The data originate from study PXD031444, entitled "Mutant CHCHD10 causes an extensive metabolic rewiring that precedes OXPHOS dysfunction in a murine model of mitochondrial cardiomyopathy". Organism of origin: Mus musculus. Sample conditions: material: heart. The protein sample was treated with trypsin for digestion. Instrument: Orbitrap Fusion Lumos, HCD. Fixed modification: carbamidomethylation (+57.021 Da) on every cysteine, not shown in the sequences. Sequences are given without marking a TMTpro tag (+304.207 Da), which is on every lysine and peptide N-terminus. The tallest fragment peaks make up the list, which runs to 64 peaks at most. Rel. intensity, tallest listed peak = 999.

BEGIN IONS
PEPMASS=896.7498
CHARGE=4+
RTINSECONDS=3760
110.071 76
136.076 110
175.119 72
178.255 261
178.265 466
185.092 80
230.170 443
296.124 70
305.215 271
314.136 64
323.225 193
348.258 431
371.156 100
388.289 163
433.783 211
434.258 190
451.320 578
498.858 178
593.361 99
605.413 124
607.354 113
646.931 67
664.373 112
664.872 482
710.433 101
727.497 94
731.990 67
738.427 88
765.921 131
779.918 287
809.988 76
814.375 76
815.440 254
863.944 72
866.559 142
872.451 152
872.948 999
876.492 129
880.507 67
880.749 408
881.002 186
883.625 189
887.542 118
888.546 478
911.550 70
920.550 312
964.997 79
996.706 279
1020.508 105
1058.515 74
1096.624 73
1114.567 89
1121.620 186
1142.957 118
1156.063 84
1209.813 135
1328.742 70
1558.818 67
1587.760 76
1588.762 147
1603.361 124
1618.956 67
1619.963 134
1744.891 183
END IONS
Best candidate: EKPSYDTEADPSEGLM[Oxidation]NVLKK, 0.99
Mass error: +2.9 ppm
Share of listed intensity explained: 60%
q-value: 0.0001
Species: Mus musculus
Order taken from the database: P3-Y5, T7-E8, P11-S12, E13-L15, N17-V18
Fragment annotation:
136.076 → imm(Y)
185.092 → int. PS
296.124 → int. PSE-18
305.215 → cleaved tag
314.136 → int. PSE
371.156 → int. ADPS
433.783 → b2(2+)
434.258 → b1
451.320 → y1
498.858 → y3(2+)
605.413 → y5(2+)
607.354 → b5(2+)
664.872 → b6(2+)
779.918 → b8(2+)
815.440 → b9(2+)
863.944 → b10-18(2+)
866.559 → b2
872.948 → b10(2+)
880.749 → p-64(4+)
881.002 → p-64(4+) iso1
883.625 → y2
888.546 → y11-64(2+)
911.550 → y11-18(2+)
920.550 → y11(2+)
964.997 → b12(2+)
996.706 → y3
1020.508 → b13-18(2+)
1114.567 → b15(2+)
1209.813 → y5
1328.742 → b6
1558.818 → b8
1744.891 → b10